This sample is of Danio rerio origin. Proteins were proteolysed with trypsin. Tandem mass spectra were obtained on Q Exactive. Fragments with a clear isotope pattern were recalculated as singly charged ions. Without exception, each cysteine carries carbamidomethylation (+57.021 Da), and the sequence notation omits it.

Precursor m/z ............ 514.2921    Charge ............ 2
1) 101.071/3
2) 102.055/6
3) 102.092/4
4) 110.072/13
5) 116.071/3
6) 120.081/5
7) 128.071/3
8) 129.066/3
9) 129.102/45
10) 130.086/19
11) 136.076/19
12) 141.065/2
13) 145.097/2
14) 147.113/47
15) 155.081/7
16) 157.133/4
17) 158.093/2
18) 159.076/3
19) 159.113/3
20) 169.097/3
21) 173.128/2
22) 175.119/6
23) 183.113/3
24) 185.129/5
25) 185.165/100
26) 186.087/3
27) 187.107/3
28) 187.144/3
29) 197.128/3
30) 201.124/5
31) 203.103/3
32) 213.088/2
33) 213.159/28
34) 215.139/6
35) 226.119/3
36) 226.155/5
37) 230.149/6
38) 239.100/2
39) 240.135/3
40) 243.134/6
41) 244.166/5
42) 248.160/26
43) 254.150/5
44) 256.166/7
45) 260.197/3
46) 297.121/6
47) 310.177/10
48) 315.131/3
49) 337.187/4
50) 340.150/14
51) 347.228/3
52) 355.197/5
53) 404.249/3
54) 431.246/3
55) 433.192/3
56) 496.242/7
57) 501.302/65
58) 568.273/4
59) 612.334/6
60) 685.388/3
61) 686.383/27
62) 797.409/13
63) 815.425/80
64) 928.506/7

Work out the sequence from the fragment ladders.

From precursor m/z 514.2921 and charge 2+, the neutral mass comes to 1026.570 Da.

The y ladder begins at 19.018 (water plus a proton) and is read from the C-terminus:
y1 147.113: +128.095 = K
y2 248.160: +101.047 = T
y3 347.228: +99.068 = V
y4 404.249: +57.021 = G
y5 501.302: +97.053 = P
y7 686.383: +185.081 = tentatively A + N, or G + Q, order unknown
y8 815.425: +129.042 = E
y9 928.506: +113.081 = L/I
The last y ion falls 99.07 short of MH+, which corresponds to V

Sequence with mass gaps: VLE[185.081 Da]PGVTK. Each L may be isoleucine.

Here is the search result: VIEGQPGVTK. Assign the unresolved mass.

Gap 185.081 -> GQ (185.080)
The whole peptide comes to 1026.571 Da, against 1026.570 measured.

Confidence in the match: 0.99
Fragment ions: {"101.071": "immonium Q", "102.055": "immonium E", "129.102": "y1-H2O+", "130.086": "y1-NH3+", "147.113": "y1+", "155.081": "int. PG", "158.093": "int. GQ-CO", "173.128": "int. VT-CO", "183.113": "int. VT-H2O", "185.165": "a2+", "186.087": "int. GQ", "201.124": "int. VT", "213.159": "b2+", "215.139": "int. IE-CO", "226.119": "int. QP", "230.149": "y2-H2O+", "243.134": "int. IE", "248.160": "y2+", "254.150": "int. PGV", "297.121": "int. EGQ-H2O", "315.131": "int. EGQ", "347.228": "y3+", "355.197": "int. PGVT", "404.249": "y4+", "501.302": "y5+", "612.334": "y6-NH3+", "686.383": "y7+", "797.409": "y8-H2O+", "815.425": "y8+", "928.506": "y9+"}